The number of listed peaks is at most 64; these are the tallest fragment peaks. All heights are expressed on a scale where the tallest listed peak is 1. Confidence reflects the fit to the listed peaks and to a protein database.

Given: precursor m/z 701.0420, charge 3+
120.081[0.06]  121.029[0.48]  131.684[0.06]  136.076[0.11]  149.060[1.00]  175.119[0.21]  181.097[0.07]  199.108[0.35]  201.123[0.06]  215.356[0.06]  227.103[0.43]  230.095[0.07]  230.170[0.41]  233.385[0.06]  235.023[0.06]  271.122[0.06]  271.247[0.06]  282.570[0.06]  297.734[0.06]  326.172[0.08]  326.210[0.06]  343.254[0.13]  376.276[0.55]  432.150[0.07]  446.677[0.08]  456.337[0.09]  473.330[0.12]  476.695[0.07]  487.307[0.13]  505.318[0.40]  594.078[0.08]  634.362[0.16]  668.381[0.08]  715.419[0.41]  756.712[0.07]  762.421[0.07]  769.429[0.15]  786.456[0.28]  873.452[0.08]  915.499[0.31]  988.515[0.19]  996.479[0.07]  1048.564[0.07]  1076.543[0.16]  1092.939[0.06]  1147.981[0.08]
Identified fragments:
376.276 y(1)
505.318 y(2)
634.362 y(3)
762.421 y(4)
988.515 y(6)
343.254 b(1)
456.337 b(2)
715.419 b(5)
786.456 b(6)
915.499 b(7)
487.307 y(2)-H2O
873.452 y(5)-H2O
230.170 cleaved tag
Interpretation: [TMT6plex]-LISGDAEPTPEQEEK[TMT6plex], 99%
Modified residues: a TMT 6/10/11-plex tag on the N-terminus and a TMT 6/10/11-plex tag on K15; Elemental formula: C85[13C]8H151N19[15N]2O33; Calculated mass: 2100.0992 Da; Cleavages seen: 10 of 14; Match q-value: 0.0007; Source protein: E3 ubiquitin-protein ligase MYCBP2 (Mycbp2, Q7TPH6); Residues: 3984-3998; Protein's organism: Mus musculus; Observed mass: 2100.104 Da; Order not fixed by the main ion series: S3-D5, P8-T9, P10-E11

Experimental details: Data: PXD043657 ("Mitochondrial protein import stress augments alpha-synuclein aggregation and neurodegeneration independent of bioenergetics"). Taxon: Mus musculus. The sample: material: spinal cord, Triton X-100 insoluble fraction; extract: 0.5% Triton X-100 insoluble fraction. Digestion of the proteins employed trypsin. The peptides were measured on Orbitrap Fusion Lumos.